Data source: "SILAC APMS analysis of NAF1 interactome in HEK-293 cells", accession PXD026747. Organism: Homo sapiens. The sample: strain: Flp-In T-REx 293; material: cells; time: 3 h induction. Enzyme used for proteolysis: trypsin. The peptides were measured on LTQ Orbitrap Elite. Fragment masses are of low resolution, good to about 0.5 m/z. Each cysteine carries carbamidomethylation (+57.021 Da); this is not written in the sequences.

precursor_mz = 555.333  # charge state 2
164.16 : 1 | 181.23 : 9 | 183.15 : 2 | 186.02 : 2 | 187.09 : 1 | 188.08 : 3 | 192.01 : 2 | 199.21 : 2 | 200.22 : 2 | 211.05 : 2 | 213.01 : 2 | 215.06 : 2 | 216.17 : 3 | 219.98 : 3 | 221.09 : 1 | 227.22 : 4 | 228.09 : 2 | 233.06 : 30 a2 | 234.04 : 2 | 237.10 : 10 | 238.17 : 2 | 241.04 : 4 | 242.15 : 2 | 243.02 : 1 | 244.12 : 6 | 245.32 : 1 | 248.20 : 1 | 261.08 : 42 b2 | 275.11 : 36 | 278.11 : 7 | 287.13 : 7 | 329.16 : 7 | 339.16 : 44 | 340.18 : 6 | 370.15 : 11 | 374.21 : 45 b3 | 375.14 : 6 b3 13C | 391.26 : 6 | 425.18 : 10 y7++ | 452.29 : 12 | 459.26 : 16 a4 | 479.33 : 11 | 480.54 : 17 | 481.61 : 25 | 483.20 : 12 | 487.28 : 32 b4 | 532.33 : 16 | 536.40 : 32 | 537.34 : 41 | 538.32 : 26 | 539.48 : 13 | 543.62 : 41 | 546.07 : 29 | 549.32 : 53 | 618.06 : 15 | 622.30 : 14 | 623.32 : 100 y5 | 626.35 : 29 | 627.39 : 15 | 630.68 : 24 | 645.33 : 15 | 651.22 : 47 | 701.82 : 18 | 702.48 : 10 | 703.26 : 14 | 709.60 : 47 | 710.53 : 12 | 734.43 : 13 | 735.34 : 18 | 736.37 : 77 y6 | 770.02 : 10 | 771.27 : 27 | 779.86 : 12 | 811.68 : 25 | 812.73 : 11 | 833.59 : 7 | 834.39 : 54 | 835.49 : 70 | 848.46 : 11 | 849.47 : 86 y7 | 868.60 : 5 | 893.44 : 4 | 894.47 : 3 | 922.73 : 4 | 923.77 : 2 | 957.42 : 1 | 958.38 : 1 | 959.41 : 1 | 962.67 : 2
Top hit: FLILPDM(+15.99)LK(+4.03), 98%
Elemental formula: C53H84[2H]4N10O13S
Monoisotopic mass: 1108.6504 Da
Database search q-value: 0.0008
Protein match: Small nuclear ribonucleoprotein Sm D3 (SNRPD3, P62318)
Protein positions: 70-78
Taxon: Homo sapiens
Precursor neutral mass: 1108.651 Da